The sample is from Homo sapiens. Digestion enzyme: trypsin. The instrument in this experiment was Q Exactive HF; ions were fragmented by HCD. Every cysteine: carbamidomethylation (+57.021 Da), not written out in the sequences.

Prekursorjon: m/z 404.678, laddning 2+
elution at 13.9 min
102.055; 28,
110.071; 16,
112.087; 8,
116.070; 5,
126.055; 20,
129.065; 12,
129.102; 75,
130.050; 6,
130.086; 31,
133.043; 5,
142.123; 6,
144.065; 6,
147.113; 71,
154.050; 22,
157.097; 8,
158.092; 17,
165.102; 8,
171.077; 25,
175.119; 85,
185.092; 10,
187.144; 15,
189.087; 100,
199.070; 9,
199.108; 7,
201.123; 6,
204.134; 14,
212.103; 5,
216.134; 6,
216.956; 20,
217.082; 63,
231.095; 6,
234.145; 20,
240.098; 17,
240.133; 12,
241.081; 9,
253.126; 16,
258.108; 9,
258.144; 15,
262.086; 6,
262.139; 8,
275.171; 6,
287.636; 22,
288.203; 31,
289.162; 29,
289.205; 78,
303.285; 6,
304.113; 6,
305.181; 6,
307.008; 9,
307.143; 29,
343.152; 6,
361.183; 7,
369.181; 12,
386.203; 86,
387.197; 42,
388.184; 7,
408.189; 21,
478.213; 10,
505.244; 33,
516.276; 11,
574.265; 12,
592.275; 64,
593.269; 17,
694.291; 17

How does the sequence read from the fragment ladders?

The precursor appears at m/z 404.678 with charge 2+; its neutral mass is 807.341 Da.

y ladder, starting at 19.018 for water plus a proton, read from the C-terminus:
y1 147.113: +128.095 = K
y2 307.143: +160.030 = C(+57.02)
y3 408.189: +101.046 = T
y4 505.244: +97.055 = P
y5 592.275: +87.031 = S
Going from the last y ion to the whole peptide (MH+): 216.07 = a gap, perhaps D + T, or E + S

b series, N-terminal end first, starting from the mass of a proton (1.007):
b2 217.082: +216.075 = a gap, perhaps D + T, or E + S
b3 304.113: +87.031 = S

So far the sequence reads [216.075]SPTCK, with masses in place of the unread parts.

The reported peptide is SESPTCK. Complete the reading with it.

SE weighs 216.075, for the gap of 216.075.
Calculated mass 807.343 Da; observed 807.341 Da.

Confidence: 0.98
Assigned peaks: y(1) (147.11), y(2) (307.14), y(3) (408.19), y(4) (505.24), y(4)^2 (253.13), y(5) (592.28), b(2) (217.08), b(3) (304.11), y(1)-H2O (129.10), y(1)-NH3 (130.09), y(5)-H2O (574.27), y(5)-H2O^2 (287.64), b(2)-H2O (199.07), a(2) (189.09), imm E (102.06), imm C(cam) (133.04)